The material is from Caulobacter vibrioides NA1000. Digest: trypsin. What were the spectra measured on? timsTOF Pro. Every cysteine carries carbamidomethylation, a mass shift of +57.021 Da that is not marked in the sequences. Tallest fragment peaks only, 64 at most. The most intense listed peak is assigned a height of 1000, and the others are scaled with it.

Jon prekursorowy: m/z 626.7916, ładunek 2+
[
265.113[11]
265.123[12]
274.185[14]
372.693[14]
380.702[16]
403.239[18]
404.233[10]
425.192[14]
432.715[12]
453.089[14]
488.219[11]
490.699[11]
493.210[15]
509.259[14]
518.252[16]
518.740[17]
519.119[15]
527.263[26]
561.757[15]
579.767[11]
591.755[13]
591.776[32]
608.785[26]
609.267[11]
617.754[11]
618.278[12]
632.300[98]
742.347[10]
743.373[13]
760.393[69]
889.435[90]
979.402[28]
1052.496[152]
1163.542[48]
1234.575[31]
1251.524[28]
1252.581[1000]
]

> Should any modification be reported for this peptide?
No reportable modification.

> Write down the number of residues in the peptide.
Residues: 10.

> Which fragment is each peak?
precursor+ (1252.581); y8+ (1052.496); y5+ (632.300); y7+ (889.435); y6+ (760.393); y9-H2O+ (1163.542); b8+ (979.402); y6++ (380.702); y4+ (518.252); y2+ (274.185); y6-NH3+ (743.373); precursor-NH3++ (618.278)

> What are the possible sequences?
AEYEKNDEVR
How sure: very high

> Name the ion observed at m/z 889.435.
m/z 889.435, ion y7+, the last 7 residues (EKNDEVR), charge 1+.